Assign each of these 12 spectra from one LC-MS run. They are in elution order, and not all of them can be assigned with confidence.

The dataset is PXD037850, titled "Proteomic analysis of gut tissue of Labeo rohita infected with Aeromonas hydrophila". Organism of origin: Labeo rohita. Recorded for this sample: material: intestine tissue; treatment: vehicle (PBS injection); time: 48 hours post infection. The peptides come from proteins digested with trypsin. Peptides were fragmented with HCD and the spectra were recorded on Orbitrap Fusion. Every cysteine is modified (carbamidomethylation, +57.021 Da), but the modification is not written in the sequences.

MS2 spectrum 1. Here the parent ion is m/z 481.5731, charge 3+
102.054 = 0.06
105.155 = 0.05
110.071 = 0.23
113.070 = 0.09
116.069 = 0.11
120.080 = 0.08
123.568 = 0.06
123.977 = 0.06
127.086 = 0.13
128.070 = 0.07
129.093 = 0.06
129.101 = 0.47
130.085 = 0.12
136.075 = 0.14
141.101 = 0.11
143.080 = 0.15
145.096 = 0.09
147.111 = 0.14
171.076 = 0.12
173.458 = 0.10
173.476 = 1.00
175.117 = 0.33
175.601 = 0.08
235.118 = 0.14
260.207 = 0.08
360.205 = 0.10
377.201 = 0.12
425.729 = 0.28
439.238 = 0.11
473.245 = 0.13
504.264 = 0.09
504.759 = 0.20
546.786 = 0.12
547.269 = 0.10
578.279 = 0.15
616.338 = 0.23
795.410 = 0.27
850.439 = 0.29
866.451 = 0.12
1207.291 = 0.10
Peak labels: 175.117 [y1 +R]; 616.338 [y6]; 377.201 [y7++ +H]; 850.439 [y8 +P]; 425.729 [y8++]; 504.759 [y10++ +SA]; 578.279 [y11++ +M[+15.9949]]; 171.076 [b2-H2O]; 110.071 [immonium H]
Suggested sequence: STVM[+15.9949]SAPHSSPAVR [strong]
Mods: oxidation on M4
Explained intensity: 30%
Bonds covered: 6 of 13
Neutral mass: 1441.697 Da
Order not fixed by the main ion series: S1-V3, S5-A6, S9-V13

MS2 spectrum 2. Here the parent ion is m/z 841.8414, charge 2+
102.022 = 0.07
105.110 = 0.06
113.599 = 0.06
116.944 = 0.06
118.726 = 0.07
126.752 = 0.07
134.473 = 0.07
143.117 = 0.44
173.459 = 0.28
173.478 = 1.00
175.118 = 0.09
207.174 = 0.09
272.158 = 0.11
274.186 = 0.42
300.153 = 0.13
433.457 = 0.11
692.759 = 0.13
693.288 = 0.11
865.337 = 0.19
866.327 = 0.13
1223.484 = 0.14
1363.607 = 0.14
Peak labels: none made
Suggested sequence: no peptide assigned
Neutral mass: 1681.668 Da

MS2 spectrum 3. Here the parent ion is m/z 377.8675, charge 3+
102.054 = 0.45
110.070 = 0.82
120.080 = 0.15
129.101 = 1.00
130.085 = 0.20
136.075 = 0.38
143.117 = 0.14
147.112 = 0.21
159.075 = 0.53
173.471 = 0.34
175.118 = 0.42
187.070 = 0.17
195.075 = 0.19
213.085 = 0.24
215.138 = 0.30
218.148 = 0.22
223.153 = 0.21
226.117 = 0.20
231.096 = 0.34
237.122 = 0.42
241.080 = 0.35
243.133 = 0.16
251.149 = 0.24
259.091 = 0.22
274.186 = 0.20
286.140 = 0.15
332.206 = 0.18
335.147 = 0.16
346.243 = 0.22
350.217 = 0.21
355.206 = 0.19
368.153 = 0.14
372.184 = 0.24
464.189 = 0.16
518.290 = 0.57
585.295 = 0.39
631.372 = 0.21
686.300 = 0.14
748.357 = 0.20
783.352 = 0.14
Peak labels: 147.112 [y1 +K]; 218.148 [y2 +A]; 346.243 [y3 +K]; 518.290 [y5 +GD]; 631.372 [y6 +L]; 243.133 [b2 +IE]; 129.101 [y1-H2O]; 130.085 [y1-NH3]; 215.138 [a2]; 372.184 [int. GDKA]; 102.054 [immonium E]
Suggested sequence: IEEELGDKAK [strong]
Mods: none
Explained intensity: 33%
Bonds covered: 6 of 9
Neutral mass: 1130.581 Da
Order not fixed by the main ion series: I1-E2, G6-D7
Further peaks fit a co-eluting peptide: DAVTYTEHAK (3+), giving 187.070 [b2]; 286.140 [b3]; 355.206 [y3]; 585.295 [y5]; 748.357 [y6]

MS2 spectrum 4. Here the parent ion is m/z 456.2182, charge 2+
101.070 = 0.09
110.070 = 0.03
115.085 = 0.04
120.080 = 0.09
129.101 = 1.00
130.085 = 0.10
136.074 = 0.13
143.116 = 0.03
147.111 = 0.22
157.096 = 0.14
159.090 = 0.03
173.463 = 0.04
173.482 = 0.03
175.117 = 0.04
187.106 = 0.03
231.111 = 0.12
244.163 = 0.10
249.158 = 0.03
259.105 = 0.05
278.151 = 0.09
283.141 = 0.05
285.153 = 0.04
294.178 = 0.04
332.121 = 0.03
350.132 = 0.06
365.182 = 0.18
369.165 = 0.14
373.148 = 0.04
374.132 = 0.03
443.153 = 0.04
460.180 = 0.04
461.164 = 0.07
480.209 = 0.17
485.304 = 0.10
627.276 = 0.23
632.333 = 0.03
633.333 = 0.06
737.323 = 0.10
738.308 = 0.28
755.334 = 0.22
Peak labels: 147.111 [y1 +K]; 278.151 [y2 +M]; 365.182 [y3 +S]; 480.209 [y4 +D]; 627.276 [y5 +F]; 755.334 [y6 +Q]; 157.096 [b2 +GV]; 285.153 [b3 +Q]; 130.085 [y1-NH3]; 737.323 [y6-H2O]; 738.308 [y6-NH3]; 369.165 [y6-H2O++]; 129.101 [a2]; 332.121 [int. FDS-H2O]; 350.132 [int. FDS]; 101.070 [immonium Q]; 120.080 [immonium F]
Suggested sequence: GVQFDSMK [strong]
Mods: none
Explained intensity: 73%
Bonds covered: 6 of 7
Neutral mass: 910.422 Da
Order not fixed by the main ion series: G1-V2

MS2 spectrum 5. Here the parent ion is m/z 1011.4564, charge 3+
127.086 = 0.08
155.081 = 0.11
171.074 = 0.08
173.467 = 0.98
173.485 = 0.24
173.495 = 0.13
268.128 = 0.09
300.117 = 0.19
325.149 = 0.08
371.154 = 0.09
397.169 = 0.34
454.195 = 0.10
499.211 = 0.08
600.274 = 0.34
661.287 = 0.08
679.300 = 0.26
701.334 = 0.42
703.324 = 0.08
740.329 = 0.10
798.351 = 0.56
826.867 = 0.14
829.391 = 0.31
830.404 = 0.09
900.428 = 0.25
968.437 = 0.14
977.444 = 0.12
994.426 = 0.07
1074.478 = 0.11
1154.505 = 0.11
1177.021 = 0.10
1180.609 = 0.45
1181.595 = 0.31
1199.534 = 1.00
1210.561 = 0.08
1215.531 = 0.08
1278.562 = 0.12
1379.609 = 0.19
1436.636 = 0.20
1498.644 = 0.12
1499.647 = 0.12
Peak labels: none made
Suggested sequence: unknown
Neutral mass: 3031.347 Da

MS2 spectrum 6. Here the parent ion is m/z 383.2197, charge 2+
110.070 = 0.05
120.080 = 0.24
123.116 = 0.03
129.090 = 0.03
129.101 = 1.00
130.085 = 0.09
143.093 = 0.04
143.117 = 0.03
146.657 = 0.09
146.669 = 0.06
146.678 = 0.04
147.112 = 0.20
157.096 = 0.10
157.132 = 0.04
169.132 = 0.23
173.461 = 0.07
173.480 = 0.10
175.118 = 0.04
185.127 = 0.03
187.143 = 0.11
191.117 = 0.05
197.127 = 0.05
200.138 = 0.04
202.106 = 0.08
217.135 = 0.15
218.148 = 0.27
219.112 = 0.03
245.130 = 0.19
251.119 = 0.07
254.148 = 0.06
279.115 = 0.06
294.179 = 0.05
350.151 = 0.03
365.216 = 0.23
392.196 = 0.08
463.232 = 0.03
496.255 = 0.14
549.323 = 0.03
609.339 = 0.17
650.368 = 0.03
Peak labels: 147.112 [y1 +K]; 218.148 [y2 +A]; 365.216 [y3 +F]; 496.255 [y4 +M]; 609.339 [y5 +L]; 157.096 [b2 +GV]; 130.085 [y1-NH3]; 200.138 [y2-H2O]; 129.101 [a2]; 191.117 [int. FA-CO]; 217.135 [int. LM-CO]; 219.112 [int. FA]; 245.130 [int. LM]; 251.119 [int. MF-CO]; 279.115 [int. MF]; 350.151 [int. MFA]; 392.196 [int. LMF]; 463.232 [int. LMFA]; 120.080 [immonium F]
Suggested sequence: GVLMFAK [strong]
Mods: none
Explained intensity: 71%
Bonds covered: 5 of 6
Neutral mass: 764.425 Da
Order not fixed by the main ion series: G1-V2

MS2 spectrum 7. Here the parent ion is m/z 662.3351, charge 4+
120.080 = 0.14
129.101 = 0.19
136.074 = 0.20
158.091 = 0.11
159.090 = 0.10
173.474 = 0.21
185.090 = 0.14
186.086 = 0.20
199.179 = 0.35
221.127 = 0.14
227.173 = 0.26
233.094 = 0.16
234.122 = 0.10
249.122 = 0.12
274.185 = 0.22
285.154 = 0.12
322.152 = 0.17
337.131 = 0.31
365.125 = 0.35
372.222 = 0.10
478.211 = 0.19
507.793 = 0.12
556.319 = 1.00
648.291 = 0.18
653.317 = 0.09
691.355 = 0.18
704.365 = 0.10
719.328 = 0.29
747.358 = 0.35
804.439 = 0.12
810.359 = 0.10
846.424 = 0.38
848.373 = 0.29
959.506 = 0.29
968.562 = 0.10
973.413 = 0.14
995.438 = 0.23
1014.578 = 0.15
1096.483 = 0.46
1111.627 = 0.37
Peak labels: 691.355 [y6]; 804.439 [y7 +I]; 1014.578 [y9 +PI]; 507.793 [y9++]; 1111.627 [y10 +P]; 556.319 [y10++]; 158.091 [y1-NH3]; 233.094 [a2]; 285.154 [int. VNA]; 136.074 [immonium Y]
Suggested sequence: EMNSMYKPGNVNAVPPIIGPHQPR [weak]
Neutral mass: 2645.311 Da

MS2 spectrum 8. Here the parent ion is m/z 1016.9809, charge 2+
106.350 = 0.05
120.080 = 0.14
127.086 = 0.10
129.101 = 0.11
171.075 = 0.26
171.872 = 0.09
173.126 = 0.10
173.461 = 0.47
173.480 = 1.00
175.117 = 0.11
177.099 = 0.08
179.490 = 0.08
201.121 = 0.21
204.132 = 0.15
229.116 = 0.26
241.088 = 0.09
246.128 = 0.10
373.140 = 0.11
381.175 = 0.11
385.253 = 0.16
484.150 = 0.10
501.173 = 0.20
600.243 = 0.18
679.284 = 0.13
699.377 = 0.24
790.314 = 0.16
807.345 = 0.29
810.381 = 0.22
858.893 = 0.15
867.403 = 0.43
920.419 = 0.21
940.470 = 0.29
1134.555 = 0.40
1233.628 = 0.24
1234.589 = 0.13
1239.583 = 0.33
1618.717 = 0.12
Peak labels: none made
Suggested sequence: unidentified
Neutral mass: 2031.947 Da

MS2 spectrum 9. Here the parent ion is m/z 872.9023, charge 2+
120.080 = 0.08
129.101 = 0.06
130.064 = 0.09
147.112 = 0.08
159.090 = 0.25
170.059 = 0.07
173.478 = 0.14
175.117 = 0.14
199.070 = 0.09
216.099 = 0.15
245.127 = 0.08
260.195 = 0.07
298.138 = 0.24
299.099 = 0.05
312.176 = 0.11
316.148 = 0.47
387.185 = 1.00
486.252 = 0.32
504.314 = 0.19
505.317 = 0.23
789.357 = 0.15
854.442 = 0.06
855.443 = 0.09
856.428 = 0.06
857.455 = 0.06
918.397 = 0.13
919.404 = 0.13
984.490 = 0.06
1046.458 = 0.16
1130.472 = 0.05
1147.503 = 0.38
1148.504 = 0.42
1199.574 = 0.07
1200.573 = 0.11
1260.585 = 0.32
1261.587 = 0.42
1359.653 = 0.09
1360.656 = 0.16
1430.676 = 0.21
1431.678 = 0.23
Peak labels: none made
Suggested sequence: not identified
Neutral mass: 1743.790 Da

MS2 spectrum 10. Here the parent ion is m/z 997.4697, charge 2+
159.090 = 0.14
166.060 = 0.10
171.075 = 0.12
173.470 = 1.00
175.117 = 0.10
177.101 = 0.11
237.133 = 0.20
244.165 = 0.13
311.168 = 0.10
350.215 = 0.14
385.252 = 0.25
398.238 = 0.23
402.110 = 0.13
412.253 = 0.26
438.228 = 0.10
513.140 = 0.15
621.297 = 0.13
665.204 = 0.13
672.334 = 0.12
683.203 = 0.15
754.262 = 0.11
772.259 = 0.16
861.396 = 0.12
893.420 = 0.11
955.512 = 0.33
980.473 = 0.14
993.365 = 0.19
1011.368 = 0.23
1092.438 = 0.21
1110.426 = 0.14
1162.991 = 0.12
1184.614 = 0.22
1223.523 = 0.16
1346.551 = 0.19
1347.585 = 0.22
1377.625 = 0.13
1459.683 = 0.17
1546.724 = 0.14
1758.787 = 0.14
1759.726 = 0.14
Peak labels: none made
Suggested sequence: no confident match
Neutral mass: 1992.925 Da

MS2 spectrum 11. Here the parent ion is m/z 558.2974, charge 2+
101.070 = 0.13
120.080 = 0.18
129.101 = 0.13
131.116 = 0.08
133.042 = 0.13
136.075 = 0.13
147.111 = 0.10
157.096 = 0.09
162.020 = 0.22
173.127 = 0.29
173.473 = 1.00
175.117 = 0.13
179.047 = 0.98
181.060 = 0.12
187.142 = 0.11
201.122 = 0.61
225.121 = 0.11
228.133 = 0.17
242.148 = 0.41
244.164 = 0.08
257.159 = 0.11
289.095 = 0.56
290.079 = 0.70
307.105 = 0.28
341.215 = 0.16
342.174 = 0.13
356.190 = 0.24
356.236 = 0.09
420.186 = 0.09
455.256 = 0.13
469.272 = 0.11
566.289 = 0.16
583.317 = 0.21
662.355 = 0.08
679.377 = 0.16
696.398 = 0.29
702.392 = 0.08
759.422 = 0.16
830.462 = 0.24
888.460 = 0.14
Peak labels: 179.047 [y1 +C]; 307.105 [y2 +Q]; 420.186 [y3 +L]; 242.148 [b2 +LQ]; 356.190 [b3 +N]; 469.272 [b4 +L]; 583.317 [b5 +N]; 696.398 [b6 +L]; 289.095 [y2-H2O]; 290.079 [y2-NH3]; 225.121 [b2-NH3]; 566.289 [b5-NH3]; 679.377 [b6-NH3]; 228.133 [int. NL]; 341.215 [int. LNL]; 342.174 [int. NLN]; 455.256 [int. NLNL]; 101.070 [immonium Q]; 133.042 [immonium C(cam)]
Suggested sequence: LQNLNLLQC [very strong]
Mods: only the fixed ones
Explained intensity: 55%
Bonds covered: 7 of 8
Neutral mass: 1114.580 Da
Order not fixed by the main ion series: L1-Q2

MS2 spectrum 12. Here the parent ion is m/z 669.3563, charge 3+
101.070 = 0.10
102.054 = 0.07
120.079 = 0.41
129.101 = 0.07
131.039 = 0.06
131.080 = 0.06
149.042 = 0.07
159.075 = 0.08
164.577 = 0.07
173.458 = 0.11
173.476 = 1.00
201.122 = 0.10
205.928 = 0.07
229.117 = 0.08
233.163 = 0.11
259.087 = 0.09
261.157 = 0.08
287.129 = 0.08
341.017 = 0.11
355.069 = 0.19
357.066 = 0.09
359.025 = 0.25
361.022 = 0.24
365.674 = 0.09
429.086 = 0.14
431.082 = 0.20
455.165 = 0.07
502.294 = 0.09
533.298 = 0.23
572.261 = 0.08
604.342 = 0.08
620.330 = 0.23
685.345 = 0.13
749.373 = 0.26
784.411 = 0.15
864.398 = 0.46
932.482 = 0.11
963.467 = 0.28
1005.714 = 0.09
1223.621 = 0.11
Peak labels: none made
Suggested sequence: not identified
Neutral mass: 2005.047 Da